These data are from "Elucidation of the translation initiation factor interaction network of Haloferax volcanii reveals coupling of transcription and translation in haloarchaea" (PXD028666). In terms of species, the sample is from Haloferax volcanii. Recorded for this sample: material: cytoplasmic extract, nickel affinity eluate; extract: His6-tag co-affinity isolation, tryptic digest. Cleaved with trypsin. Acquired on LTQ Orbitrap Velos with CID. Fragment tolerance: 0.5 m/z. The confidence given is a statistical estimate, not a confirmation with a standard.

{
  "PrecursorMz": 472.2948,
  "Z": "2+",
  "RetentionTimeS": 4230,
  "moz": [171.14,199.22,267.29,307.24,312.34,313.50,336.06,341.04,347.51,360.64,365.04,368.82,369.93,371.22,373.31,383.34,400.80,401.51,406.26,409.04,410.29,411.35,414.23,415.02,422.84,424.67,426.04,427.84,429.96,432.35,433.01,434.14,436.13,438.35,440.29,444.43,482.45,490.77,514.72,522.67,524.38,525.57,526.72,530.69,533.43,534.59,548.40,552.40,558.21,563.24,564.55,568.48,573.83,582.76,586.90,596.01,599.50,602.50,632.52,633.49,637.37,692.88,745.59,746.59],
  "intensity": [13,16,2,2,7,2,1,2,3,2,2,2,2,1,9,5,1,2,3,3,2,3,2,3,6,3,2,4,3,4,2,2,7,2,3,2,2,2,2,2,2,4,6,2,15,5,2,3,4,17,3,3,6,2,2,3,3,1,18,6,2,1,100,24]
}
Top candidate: VVLVADLSK
Reliability: very strong
Explained intensity: 59% | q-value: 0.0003 | Species: Haloferax volcanii
Peak annotations: y5 533.43, y6 632.52, y7 745.59, y7^2+ 373.31, b2 199.22, b3 312.34, b4 411.35, b5 482.45, y4-H2O 444.43, a2 171.14, y5 13C 534.59, y6 13C 633.49, y7 13C 746.59